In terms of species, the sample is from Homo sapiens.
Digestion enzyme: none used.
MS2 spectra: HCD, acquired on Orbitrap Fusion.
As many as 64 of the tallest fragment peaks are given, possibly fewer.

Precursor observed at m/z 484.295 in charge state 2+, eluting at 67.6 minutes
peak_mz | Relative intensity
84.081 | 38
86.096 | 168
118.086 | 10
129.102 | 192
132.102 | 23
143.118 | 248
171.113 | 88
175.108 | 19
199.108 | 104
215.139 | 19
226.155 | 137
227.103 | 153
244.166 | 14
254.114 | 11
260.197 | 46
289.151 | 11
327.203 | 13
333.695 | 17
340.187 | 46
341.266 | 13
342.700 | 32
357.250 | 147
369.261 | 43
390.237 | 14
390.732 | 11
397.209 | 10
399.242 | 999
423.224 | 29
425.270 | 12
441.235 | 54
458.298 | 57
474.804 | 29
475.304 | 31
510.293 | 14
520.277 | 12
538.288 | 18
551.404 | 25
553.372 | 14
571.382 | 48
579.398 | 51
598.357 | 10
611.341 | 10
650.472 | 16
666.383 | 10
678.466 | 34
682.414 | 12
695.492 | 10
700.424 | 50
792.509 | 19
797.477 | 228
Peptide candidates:
* GLPEITPKL - very high
Calculated mass: 966.5750 Da | Share of listed intensity explained: 81% | Protein: Nuclear receptor coactivator 2 (NCOA2, Q15596)
Peaks accounted for: imm K-NH3 (84.08); imm L/I (86.10); y1+ (132.10); a2+ (143.12); b2+ (171.11); internal-TP (199.11); internal-IT (215.14); internal-PK (226.16); internal-PE (227.10); y2+ (260.20); internal-TPK (327.20); internal-LPE (340.19); y3+ (357.25); y7-H2O++ (390.24); y7-NH3++ (390.73); b4+ (397.21); y7++ (399.24); internal-PEIT (441.24); y4+ (458.30); b5+ (510.29); internal-PEITP (538.29); y5-H2O+ (553.37); y5+ (571.38); b6+ (611.34); internal-PEITPK (666.38); y6-H2O+ (682.41); y6+ (700.42); y7+ (797.48)
Another precursor seems to contribute: RLVPLVNGV [z=2] - y1+ (118.09); y2+ (175.11); y3+ (289.15); b3+ (369.26); b5+ (579.40); y6+ (598.36); b6+ (678.47); b7+ (792.51)